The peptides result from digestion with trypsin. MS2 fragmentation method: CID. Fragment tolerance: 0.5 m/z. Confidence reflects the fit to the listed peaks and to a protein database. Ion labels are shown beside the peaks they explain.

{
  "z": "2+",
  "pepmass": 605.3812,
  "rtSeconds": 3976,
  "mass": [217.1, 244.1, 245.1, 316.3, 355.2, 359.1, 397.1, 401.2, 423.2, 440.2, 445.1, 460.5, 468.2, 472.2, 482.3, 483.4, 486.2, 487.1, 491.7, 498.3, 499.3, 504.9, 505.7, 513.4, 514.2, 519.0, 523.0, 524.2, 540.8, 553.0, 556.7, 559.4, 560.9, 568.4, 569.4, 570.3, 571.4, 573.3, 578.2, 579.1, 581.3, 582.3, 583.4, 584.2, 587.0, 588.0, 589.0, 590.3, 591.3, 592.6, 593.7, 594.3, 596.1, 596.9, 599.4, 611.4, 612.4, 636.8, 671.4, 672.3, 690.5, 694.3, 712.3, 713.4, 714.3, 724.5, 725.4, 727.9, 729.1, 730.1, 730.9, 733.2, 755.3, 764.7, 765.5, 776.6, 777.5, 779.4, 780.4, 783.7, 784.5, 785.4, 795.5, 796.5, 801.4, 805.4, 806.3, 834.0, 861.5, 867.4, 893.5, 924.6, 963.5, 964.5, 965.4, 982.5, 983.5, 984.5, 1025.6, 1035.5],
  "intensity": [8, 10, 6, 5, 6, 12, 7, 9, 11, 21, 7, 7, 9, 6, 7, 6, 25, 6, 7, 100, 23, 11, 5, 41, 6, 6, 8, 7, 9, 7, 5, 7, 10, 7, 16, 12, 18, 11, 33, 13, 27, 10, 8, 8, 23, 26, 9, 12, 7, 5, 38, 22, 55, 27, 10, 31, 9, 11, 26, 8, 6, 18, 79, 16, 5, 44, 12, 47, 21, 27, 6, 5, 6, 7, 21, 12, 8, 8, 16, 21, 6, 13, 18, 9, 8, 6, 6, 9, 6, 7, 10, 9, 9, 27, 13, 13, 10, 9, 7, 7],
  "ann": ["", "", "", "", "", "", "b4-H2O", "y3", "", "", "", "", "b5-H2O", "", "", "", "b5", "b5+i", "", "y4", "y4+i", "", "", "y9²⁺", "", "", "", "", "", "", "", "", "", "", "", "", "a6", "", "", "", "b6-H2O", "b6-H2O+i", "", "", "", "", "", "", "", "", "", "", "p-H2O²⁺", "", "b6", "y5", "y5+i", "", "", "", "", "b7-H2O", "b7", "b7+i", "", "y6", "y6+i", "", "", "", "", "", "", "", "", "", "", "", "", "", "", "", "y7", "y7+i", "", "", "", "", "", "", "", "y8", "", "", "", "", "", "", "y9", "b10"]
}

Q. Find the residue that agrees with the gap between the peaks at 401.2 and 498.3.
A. The separation is 97.1, consistent with proline (P) at residue mass 97.1.

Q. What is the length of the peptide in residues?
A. Number of residues: 11.

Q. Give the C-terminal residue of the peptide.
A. Arginine (R)

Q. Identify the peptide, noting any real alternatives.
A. AITEAILPIIR
Probability: 0.99
Not ruled out: none close

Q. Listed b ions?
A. b5, b6, b7 and b10.

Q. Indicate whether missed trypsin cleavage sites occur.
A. The peptide contains none.

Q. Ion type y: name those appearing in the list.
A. y3, y4, y5, y6, y7, y8 and y9.